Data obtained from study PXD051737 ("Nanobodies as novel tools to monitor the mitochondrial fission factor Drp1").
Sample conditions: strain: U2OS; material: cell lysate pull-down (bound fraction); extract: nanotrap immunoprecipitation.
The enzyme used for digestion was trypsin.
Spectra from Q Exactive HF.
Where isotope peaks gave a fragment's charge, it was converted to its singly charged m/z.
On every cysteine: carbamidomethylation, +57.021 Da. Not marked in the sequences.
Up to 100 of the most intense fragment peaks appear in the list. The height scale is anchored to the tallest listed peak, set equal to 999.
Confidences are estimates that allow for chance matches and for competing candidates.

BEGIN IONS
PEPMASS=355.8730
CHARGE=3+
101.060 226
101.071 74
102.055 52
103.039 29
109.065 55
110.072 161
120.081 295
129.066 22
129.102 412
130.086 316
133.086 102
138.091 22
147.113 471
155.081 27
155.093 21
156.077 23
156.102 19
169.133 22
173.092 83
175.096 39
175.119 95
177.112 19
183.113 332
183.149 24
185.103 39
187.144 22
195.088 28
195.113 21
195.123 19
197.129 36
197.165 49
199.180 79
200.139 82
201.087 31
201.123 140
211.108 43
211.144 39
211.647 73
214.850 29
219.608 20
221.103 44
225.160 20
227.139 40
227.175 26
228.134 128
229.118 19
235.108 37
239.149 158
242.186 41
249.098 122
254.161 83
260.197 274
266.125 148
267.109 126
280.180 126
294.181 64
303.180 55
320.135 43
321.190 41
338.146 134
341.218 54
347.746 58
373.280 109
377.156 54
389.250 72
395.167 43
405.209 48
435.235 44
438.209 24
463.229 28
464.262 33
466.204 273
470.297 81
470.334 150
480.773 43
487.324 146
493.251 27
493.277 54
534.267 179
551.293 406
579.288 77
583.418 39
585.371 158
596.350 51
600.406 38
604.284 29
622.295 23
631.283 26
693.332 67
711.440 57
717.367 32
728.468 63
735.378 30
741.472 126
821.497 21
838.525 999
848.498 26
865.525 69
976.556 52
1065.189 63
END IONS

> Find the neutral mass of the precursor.
The value is 1064.597 Da, the product of (m/z − 1.00728) and 3.

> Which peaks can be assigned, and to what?
m/z 101.071: Q immonium
m/z 102.055: E immonium
m/z 110.072: H immonium
m/z 129.102: y1-H2O
m/z 130.086: y1-NH3
m/z 147.113: y1
m/z 173.092: a2
m/z 187.144: y3²⁺
m/z 201.087: b2
m/z 242.186: y2-H2O
m/z 260.197: y2
m/z 320.135: b3-H2O
m/z 338.146: b3
m/z 341.218: int. INL
m/z 373.280: y3
m/z 377.156: int. EHQ-H2O
m/z 395.167: int. EHQ
m/z 438.209: a4
m/z 466.204: b4
m/z 470.297: y4-NH3
m/z 487.324: y4
m/z 493.251: int. HQIN
m/z 551.293: a5
m/z 579.288: b5
m/z 600.406: y5
m/z 693.332: b6
m/z 711.440: y6-NH3
m/z 728.468: y6
m/z 848.498: y7-NH3
m/z 865.525: y7
m/z 976.556: y8-H2O

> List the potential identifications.
AEHQINLIK - 0.99

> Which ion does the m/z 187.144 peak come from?
The peak at m/z 187.144 is assigned to y3²⁺, which represents the last 3 residues (LIK), charge 2+.

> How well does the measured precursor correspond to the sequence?
A theoretical m/z of 355.8732 puts the error at -0.6 ppm.

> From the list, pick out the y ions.
y1, y2, y3, y4, y5, y6 and y7.